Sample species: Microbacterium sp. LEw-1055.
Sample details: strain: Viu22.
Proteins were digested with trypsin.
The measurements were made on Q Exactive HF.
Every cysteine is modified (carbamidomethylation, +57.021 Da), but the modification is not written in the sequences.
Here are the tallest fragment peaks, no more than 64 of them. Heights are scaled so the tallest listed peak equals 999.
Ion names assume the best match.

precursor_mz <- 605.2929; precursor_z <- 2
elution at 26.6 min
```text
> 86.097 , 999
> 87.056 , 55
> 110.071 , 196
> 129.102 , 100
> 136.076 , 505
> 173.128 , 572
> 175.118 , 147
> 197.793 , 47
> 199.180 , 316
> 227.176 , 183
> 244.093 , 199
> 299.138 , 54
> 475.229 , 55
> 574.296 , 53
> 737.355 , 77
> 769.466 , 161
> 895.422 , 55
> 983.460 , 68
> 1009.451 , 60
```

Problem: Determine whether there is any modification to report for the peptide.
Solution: Nope.

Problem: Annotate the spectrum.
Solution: 175.118: y1 +R, 475.229: y4 +NGE, 574.296: y5 +V, 737.355: y6 +Y, 895.422: y8 +GT, 1009.451: y9 +N, 173.128: a2, 86.097: imm(L/I), 87.056: imm(N), 136.076: imm(Y)

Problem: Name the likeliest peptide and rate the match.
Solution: SLNGTYVNGER [highly likely]

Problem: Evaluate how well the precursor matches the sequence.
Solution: Calc. m/z 605.2966, error -6.0 ppm.

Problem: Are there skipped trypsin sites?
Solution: The peptide contains none.

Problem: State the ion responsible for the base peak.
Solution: Peak m/z 86.097 -> imm(L/I): the immonium ion of leucine or isoleucine.